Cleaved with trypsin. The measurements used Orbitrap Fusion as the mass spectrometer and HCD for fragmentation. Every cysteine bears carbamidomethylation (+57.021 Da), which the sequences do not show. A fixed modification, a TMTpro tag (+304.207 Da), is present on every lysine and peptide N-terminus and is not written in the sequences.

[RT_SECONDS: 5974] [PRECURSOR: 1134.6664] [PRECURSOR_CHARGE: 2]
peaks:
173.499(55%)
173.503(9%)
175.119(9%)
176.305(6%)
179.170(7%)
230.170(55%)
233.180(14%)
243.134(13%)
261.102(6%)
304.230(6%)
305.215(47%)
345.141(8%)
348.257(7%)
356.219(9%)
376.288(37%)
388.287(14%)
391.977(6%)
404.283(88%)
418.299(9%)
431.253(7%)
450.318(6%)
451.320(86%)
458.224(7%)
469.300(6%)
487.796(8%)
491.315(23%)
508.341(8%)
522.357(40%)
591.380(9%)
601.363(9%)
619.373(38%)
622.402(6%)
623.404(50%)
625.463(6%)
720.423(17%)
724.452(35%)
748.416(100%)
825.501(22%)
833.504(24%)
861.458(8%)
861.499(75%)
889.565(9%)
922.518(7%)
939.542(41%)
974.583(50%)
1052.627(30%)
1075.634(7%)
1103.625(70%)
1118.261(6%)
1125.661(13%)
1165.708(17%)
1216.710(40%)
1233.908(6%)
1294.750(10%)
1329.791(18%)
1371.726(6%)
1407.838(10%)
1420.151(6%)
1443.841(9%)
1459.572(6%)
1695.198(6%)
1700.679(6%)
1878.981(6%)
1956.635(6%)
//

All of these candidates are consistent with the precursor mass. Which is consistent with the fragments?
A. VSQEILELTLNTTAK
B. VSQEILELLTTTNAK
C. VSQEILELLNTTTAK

VSQEILELLNTTTAK, option C. b and y ions that find a matching peak: 17 for A, 17 for B and 20 for C.

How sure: very high
Ion assignments:
  451.320 y1
  522.357 y2
  623.404 y3
  724.452 y4
  825.501 y5
  939.542 y6
  1052.627 y7
  1165.708 y8
  1294.750 y9
  1407.838 y10
  404.283 b1
  491.315 b2
  619.373 b3
  748.416 b4
  861.499 b5
  974.583 b6
  1103.625 b7
  1216.710 b8
  1329.791 b9
  1443.841 b10
  922.518 y6-NH3
  601.363 b3-H2O
  376.288 a1
  591.380 a3
  720.423 a4
  833.504 a5
  1075.634 a7
  1125.661 parent-H2O²⁺
  243.134 EI internal
  345.141 SQE internal
  356.219 EIL internal
  458.224 SQEI internal
  469.300 ILEL internal
  305.215 whole tag